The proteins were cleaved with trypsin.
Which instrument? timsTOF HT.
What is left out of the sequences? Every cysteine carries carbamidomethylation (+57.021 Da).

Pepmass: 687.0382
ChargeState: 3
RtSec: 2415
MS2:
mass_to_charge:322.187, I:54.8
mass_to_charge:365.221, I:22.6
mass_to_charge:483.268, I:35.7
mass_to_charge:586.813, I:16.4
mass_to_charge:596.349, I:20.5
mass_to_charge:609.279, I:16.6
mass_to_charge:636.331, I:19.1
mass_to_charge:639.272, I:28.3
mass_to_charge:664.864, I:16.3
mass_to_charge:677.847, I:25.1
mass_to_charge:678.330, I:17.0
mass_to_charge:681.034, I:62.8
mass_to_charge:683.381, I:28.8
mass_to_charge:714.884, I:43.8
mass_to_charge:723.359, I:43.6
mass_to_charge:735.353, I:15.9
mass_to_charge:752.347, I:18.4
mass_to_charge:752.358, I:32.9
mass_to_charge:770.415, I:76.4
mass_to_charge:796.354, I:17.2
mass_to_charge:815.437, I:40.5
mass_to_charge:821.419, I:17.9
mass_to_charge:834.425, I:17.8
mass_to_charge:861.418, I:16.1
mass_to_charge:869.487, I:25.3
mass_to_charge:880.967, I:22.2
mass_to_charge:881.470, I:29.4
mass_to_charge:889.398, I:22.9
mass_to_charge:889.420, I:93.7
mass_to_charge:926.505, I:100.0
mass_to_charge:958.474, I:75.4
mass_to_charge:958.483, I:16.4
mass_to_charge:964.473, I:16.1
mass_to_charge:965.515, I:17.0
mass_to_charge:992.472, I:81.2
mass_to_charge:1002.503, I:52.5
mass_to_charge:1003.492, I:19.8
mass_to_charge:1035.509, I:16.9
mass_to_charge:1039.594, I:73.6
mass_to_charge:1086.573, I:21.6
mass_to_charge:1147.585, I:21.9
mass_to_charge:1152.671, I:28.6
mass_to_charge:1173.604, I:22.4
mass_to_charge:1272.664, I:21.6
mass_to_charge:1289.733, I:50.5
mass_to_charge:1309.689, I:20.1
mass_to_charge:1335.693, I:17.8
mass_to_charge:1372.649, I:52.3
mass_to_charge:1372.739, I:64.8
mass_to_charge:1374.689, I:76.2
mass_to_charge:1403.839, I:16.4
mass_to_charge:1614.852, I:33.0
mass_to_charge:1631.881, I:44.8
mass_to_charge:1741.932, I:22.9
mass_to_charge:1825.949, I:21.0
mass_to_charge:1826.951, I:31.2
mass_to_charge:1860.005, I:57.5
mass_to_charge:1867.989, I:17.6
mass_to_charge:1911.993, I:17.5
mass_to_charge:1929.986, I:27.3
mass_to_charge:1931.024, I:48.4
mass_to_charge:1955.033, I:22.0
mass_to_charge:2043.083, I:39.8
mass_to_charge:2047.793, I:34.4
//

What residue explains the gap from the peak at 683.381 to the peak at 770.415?
Between the peaks lies a gap of 87.034, matching serine (S), for which the residue mass is 87.032.

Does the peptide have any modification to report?
No, there is none to report.

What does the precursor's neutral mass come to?
By the relation M = (m/z − 1.00728) × 3, M is 2058.093 Da.

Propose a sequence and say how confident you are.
{"QAVENDIHILGVSSLAAGHK": "99%"}

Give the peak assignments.
* 483.268 = y5
* 586.813 = b11-H2O^2+
* 596.349 = y6
* 636.331 = b12-H2O^2+
* 639.272 = b6-H2O
* 681.034 = precursor-H2O^3+
* 683.381 = y7
* 752.358 = b7-H2O
* 770.415 = y8
* 815.437 = b16-H2O^2+
* 869.487 = y9
* 880.967 = y17^2+
* 881.470 = y17^2+ M+1
* 889.420 = b8-H2O
* 926.505 = y10
* 1002.503 = b9-H2O
* 1003.492 = b9-NH3
* 1039.594 = y11
* 1152.671 = y12
* 1173.604 = b11-NH3
* 1272.664 = b12-NH3
* 1289.733 = y13
* 1614.852 = y16-NH3
* 1631.881 = y16
* 1860.005 = y18
* 1931.024 = y19

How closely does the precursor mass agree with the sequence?
m/z calculated: 687.0359. Resulting error: +3.4 ppm.